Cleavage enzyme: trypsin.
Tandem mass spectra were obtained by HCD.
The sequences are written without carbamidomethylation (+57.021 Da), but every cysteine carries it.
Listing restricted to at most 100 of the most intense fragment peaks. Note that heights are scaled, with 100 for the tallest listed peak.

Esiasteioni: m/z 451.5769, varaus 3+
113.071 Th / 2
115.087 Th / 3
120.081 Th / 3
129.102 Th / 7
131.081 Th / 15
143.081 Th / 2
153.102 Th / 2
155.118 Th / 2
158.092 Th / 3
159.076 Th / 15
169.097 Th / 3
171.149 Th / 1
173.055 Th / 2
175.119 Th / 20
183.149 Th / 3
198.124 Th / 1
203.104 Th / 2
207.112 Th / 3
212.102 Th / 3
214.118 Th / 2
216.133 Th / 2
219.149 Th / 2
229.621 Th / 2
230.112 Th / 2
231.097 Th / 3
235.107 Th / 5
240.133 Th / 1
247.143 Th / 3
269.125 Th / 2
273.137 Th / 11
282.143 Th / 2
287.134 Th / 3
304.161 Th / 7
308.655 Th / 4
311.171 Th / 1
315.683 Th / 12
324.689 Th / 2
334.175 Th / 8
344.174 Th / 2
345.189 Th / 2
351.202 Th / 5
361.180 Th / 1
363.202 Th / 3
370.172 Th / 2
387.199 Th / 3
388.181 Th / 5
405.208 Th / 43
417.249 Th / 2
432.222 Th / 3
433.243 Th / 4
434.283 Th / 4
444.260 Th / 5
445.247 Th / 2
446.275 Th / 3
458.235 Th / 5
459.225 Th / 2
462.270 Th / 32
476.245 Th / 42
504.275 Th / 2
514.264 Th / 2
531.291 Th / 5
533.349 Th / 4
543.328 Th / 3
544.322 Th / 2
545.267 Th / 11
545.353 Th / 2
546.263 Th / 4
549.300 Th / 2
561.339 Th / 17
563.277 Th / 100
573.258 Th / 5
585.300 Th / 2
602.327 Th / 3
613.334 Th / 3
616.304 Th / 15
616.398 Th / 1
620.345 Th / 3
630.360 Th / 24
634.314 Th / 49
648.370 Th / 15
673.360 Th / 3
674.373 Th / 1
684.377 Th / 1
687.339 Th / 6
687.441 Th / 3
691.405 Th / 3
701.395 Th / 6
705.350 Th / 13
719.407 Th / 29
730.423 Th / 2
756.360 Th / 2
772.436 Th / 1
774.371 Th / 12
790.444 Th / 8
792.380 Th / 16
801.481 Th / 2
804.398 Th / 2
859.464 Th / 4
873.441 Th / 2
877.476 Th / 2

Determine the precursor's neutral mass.
Mass (neutral) 1351.709 Da, computed as (m/z − 1.00728) × 3.

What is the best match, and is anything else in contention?
KSFVVSAASATER (firm)

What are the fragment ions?
y1 175.119, y2 304.161, y3 405.208, y4 476.245, y5 563.277, y5++ 282.143, y6 634.314, y7 705.350, y8 792.380, b2 216.133, b3 363.202, b4 462.270, b5 561.339, b6 648.370, b6++ 324.689, b7 719.407, b8 790.444, b9 877.476, y1-NH3 158.092, y2-NH3 287.134, y3-H2O 387.199, y3-NH3 388.181, y4-H2O 458.235, y4-H2O++ 229.621, y4-NH3++ 230.112, y5-H2O 545.267, y5-H2O++ 273.137, y6-H2O 616.304, y6-H2O++ 308.655, y7-H2O 687.339, y7-H2O++ 344.174, y8-H2O 774.371, y9-H2O 873.441, b2-H2O 198.124, b3-H2O 345.189, b4-H2O 444.260, b4-NH3 445.247, b5-H2O 543.328, b6-H2O 630.360, b6-H2O++ 315.683, b7-H2O 701.395, b7-H2O++ 351.202, b8-H2O 772.436, b9-H2O 859.464, AA-CO internal 115.087, SA-CO internal 131.081, AA internal 143.081, SA internal 159.076, TE-CO internal 203.104, SF-CO internal 207.112, FV-CO internal 219.149, TE internal 231.097, SF internal 235.107, FV internal 247.143, SFV internal 334.175, SFVV internal 433.243, imm F 120.081